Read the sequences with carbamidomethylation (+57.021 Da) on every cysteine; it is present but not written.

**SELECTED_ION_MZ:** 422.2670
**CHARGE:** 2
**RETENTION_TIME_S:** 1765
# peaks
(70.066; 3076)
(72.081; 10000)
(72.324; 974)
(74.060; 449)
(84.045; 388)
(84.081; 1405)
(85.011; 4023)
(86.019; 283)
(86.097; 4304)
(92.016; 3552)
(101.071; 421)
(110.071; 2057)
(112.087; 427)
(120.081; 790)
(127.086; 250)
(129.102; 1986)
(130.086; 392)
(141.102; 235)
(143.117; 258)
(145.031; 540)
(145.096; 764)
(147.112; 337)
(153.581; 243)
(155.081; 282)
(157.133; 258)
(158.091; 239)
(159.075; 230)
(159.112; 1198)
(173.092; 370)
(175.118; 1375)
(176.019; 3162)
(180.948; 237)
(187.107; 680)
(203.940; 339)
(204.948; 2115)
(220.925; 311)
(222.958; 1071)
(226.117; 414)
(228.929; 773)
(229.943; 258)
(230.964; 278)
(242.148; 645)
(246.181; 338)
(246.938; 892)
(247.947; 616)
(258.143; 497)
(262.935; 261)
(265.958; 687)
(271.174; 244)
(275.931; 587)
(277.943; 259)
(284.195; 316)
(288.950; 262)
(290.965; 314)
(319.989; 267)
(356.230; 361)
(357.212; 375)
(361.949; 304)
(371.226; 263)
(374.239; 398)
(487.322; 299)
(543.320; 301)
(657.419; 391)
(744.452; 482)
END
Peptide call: VSGLIQVK, 99%
Calculated mass: 842.5226 Da | Error: -3.7 ppm | Share of listed intensity explained: 41% | Backbone bonds with an ion: 6 of 7 | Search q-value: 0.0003 | Protein's organism: Nitrospira moscoviensis | Order taken from the database: G3-L4
Interpreted peaks:
y(1): 147.112
y(2): 246.181
y(3): 374.239
y(4): 487.322
y(7): 744.452
b(2): 187.107
b(4): 357.212
y(1)-18: 129.102
y(1)-17: 130.086
y(3)-18: 356.230
b(3)-18: 226.117
a(2): 159.112
int. SGL: 258.143
int. GLI: 284.195
int. SGLI: 371.226
Imm-V: 72.081
Imm-Q-17: 84.045
Imm-K-17: 84.081
Imm-L/I: 86.097
Imm-Q: 101.071

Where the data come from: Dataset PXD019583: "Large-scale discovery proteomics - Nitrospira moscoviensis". The biological material was derived from Nitrospira moscoviensis. Sample conditions: run type: fraction series; strain: M-1; genome: NZ_CP011801.1; material: cells; medium: NOB mineral salts medium with nitrite; setting: membrane bioreactor, steady state; extract: soluble protein fraction, high pH reversed-phase fractionated; fraction: high pH fraction 4. Proteins were digested with trypsin. Which instrument? Q Exactive.